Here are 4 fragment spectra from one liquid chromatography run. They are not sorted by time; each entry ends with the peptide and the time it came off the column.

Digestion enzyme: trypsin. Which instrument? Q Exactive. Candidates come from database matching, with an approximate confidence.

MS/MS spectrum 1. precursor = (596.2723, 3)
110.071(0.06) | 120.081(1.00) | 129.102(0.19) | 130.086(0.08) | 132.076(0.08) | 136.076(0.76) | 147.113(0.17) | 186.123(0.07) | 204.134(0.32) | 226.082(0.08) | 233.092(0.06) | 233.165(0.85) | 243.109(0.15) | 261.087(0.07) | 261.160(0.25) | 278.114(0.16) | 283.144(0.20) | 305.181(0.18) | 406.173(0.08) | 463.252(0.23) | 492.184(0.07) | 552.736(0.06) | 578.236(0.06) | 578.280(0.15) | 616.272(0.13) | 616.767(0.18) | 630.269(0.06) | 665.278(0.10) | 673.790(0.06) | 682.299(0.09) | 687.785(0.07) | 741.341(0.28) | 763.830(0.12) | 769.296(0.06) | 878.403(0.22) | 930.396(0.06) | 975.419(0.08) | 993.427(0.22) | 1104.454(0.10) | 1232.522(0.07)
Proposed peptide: IFYNQQN(+0.98)HYDGTTGK - 98%
Identified fragments: 110.071 is H immonium | 120.081 is F immonium | 129.102 is y1-H2O | 130.086 is y1-NH3 | 136.076 is Y immonium | 147.113 is y1 | 186.123 is y2-H2O | 204.134 is y2 | 233.165 is a2 | 243.109 is internal NQ | 261.160 is b2 | 278.114 is internal YN | 305.181 is y3 | 406.173 is internal YNQ | 463.252 is y5 | 552.736 is y10-NH3++ | 578.280 is y6 | 616.272 is y11-H2O++ | 616.767 is y11-NH3++ | 673.790 is y12-NH3++ | 682.299 is y12++ | 741.341 is y7 | 763.830 is y13++ | 878.403 is y8 | 975.419 is y9-H2O | 993.427 is y9 | 1104.454 is y10-NH3 | 1232.522 is y11-NH3
tR = 16.0 min

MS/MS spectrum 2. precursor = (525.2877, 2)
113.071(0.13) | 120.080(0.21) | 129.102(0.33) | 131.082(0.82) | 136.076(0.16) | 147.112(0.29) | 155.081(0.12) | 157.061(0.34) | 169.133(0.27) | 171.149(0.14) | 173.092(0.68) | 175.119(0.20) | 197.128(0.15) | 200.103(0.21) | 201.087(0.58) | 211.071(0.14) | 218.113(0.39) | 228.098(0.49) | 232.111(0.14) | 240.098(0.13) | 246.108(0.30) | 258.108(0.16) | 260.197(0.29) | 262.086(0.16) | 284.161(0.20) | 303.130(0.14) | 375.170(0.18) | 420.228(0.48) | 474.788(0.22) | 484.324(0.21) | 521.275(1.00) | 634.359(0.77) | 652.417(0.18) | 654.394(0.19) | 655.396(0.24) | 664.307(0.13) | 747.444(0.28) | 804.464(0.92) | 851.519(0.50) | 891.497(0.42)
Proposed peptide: (+57.02)-TSGLITC(+57.02)LK - 85%
Identified fragments: 129.102 is y1-H2O | 131.082 is a1 | 147.112 is y1 | 218.113 is a2 | 228.098 is b2-H2O | 246.108 is b2 | 260.197 is y2 | 262.086 is internal TC(+57.02) | 303.130 is b3 | 375.170 is internal ITC(+57.02) | 420.228 is y3 | 521.275 is y4 | 634.359 is y5 | 747.444 is y6 | 804.464 is y7 | 891.497 is y8
tR = 24.3 min

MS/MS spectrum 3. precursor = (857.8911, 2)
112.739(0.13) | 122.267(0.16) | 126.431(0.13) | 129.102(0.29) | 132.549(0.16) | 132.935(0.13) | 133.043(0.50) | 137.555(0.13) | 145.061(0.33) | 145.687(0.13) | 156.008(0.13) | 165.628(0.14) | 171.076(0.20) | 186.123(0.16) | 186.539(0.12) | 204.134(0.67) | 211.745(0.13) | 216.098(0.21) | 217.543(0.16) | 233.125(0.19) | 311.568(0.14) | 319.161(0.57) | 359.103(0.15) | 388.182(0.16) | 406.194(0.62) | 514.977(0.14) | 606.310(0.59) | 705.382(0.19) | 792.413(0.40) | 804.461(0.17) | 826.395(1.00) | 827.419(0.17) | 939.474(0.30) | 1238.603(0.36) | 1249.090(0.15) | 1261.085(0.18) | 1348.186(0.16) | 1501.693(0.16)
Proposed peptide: SGAC(+57.02)TGGGQFSVSLSN(+0.98)GK - 99%
Identified fragments: 129.102 is y1-H2O | 133.043 is C(cam) immonium | 145.061 is b2 | 186.123 is y2-H2O | 204.134 is y2 | 216.098 is b3 | 319.161 is y3 | 388.182 is y4-H2O | 406.194 is y4 | 606.310 is y6 | 705.382 is y7 | 792.413 is y8 | 939.474 is y9 | 1238.603 is y13
tR = 23.3 min

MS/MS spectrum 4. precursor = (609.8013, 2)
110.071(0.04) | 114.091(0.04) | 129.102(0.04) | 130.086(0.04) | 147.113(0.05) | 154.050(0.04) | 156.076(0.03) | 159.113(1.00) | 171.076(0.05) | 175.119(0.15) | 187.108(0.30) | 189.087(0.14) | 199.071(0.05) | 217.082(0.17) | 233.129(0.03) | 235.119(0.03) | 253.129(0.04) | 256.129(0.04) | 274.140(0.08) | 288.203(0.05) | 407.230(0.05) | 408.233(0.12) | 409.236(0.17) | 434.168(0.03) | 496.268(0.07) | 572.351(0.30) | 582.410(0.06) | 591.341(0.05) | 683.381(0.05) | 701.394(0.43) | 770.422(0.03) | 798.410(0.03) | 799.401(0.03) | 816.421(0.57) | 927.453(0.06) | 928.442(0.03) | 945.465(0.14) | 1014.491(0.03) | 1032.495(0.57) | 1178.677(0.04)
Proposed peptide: SVSEN(+0.98)EGNLLR - 99%
Identified fragments: 159.113 is a2 | 175.119 is y1 | 187.108 is b2 | 189.087 is internal SE-CO | 199.071 is internal SE-H2O | 217.082 is internal SE | 256.129 is b3-H2O | 274.140 is b3 | 288.203 is y2 | 572.351 is y5 | 683.381 is y6-H2O | 701.394 is y6 | 798.410 is y7-H2O | 799.401 is y7-NH3 | 816.421 is y7 | 927.453 is y8-H2O | 928.442 is y8-NH3 | 945.465 is y8 | 1014.491 is y9-H2O | 1032.495 is y9
tR = 19.5 min